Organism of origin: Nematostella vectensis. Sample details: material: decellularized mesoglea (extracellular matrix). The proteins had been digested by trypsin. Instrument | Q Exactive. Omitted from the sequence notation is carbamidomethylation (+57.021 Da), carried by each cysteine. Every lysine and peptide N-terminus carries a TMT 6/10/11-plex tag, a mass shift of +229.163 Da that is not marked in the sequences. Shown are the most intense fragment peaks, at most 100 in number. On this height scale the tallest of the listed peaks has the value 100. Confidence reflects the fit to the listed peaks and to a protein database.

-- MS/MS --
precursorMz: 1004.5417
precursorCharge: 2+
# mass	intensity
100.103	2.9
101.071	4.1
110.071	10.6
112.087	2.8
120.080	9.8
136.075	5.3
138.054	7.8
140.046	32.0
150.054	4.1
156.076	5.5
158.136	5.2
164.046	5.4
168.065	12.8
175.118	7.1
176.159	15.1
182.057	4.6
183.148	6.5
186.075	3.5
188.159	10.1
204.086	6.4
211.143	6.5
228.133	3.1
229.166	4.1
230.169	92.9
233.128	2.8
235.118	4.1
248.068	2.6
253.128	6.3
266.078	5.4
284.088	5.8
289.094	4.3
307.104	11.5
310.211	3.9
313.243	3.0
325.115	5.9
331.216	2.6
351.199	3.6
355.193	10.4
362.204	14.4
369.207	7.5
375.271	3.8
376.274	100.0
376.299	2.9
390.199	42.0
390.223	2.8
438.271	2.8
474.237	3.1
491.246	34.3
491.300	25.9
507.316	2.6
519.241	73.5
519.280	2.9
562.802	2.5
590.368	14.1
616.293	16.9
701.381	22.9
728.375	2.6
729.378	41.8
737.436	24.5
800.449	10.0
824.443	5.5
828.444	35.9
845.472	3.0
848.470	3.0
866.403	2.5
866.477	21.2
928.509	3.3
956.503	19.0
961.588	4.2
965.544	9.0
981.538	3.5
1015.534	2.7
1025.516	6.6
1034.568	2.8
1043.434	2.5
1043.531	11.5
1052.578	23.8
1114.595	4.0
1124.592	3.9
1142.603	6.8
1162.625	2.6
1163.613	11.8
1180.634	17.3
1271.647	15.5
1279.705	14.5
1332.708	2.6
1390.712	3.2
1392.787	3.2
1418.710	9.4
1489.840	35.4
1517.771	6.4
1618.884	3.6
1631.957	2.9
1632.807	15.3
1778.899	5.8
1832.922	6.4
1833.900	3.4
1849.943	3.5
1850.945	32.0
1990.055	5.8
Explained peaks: y1 +K 376.274, y2 +D 491.300, y3 +V 590.368, y4 +F 737.436, y5 +E 866.477, y6 +V 965.544, y7 +S 1052.578, y8 +Q 1180.634, y9 +V 1279.705, y10 +I 1392.787, y11 +P 1489.840, y12 +E 1618.884, b1 +C 390.199, b2 +E 519.241, b3 +P 616.293, b4 +I 729.378, b5 +V 828.444, b6 +Q 956.503, b7 +S 1043.531, b8 +V 1142.603, b9 +E 1271.647, b10 +F 1418.710, b11 +V 1517.771, b12 +D 1632.807, y5-H2O 848.470, y7-H2O 1034.568, y8-H2O 1162.625, y8-NH3 1163.613, b7-H2O 1025.516, b8-H2O 1124.592, a1 362.204, a2 491.246, a4 701.381, a5 800.449, a6 928.509, a7 1015.534, a10 1390.712, PI-CO internal 183.148, PI internal 211.143, VQ internal 228.133, PIV internal 310.211, PIVQ internal 438.271, Imm-Q 101.071, Imm-F 120.080, whole tag 230.169
First choice: CEPIVQSVEFVDK, 0.99
PTMs: only the fixed ones; Formula: C84[13C]8H148N18[15N]2O27S; Precursor mass error: -3.2 ppm; Backbone bonds with an ion: 12 of 12; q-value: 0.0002; From protein: Integrin beta (NEMVEDRAFT_v1g91193, A7RRW0); Location: 626-638; Taxon: Nematostella vectensis; Order not fixed by the main ion series: none